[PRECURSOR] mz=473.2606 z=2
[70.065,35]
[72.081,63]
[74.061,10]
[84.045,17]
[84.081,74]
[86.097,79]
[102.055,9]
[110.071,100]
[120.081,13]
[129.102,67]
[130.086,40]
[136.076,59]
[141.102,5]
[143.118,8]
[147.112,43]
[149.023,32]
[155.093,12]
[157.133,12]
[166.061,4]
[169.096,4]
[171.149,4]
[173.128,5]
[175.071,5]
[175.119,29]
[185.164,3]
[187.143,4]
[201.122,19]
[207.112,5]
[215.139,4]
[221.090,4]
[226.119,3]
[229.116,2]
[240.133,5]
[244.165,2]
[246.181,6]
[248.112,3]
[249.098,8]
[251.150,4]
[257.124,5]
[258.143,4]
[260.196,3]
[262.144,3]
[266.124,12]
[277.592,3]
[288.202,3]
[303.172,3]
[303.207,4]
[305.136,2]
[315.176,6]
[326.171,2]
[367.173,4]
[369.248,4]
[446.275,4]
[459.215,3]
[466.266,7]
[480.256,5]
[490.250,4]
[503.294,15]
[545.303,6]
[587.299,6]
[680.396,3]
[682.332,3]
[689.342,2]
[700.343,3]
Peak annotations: 147.11 (y1), 246.18 (y2), 303.21 (y3), 466.27 (y4), 680.40 (y6), 266.12 (b2), 367.17 (b3), 480.26 (b4), 700.34 (b6), 129.10 (y1-H2O), 130.09 (y1-NH3), 248.11 (b2-H2O), 249.10 (b2-NH3), 682.33 (b6-H2O), 187.14 (TI-CO internal), 215.14 (TI internal), 221.09 (YG internal), 72.08 (V immonium), 74.06 (T immonium), 84.05 (Q-NH3 immonium), 84.08 (K-NH3 immonium), 86.10 (L/I immonium), 110.07 (H immonium), 136.08 (Y immonium)
Peptide call: HQTIYGVK
How sure: 0.99
Theoretical neutral mass: 944.5080 Da
Share of listed intensity explained: 68%
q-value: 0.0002
Protein: Putative growth factor receptor-bound protein (G4VQT2)
Residues whose order the peaks leave open: H1-Q2

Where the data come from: Origin (species): Schistosoma mansoni. Recorded for this sample: material: male posterior third (back end); time: adult, 45 days after mouse infection; sex: male. Proteins were digested with trypsin.